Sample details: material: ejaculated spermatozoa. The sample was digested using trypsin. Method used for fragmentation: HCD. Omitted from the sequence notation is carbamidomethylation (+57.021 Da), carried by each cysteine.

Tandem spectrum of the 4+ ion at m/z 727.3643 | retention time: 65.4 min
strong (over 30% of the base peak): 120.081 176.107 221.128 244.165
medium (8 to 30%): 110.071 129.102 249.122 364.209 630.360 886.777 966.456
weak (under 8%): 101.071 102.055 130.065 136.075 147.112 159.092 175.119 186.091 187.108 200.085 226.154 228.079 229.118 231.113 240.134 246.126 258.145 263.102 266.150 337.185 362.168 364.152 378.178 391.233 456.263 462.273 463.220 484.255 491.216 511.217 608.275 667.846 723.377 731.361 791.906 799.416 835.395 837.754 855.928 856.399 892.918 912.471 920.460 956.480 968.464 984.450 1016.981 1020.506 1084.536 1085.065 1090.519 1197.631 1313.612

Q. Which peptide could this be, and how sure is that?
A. {"FTFDVEKSEIQTFHLQNDPPAAFPK": "99%"}

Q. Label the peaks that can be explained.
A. imm Q (101.071), imm E (102.055), imm H (110.071), imm F (120.081), y1-H2O (129.102), y1 (147.112), a2 (221.128), y2-H2O (226.154), internal VE (229.118), b2-H2O (231.113), internal PAA (240.134), y2 (244.165), b2 (249.122), internal EK (258.145), internal FD (263.102), internal PPA (266.150), internal PPAA (337.185), internal FDV (362.168), internal TFD (364.152), y7++ (364.209), b3-H2O (378.178), y3 (391.233), y4 (462.273), internal TFDV (463.220), internal PPAAF (484.255), internal FDVE (491.216), b4 (511.217), y6 (630.360), y12++ (667.846), y19+++ (723.377), y14++ (791.906), y21+++ (799.416), y22+++ (837.754), y15++ (855.928), y23+++ (886.777), y16++ (912.471), y24+++ (920.460), y9 (956.480), y18++ (1020.506), y10 (1084.536), b18++ (1090.519), y11 (1197.631)

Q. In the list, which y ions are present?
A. y1, y2, y3, y4, y6, y7, y9, y10, y11, y12, y14, y15, y16, y18, y19, y21, y22, y23 and y24.

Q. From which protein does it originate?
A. Sperm-associated antigen 4 protein (SPAG4, Q9NPE6), residues 374 to 398.

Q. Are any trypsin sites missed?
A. Yes, 1; the enzyme did not cut after K7.

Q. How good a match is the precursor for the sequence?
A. A theoretical m/z of 727.3644 puts the error at -0.2 ppm.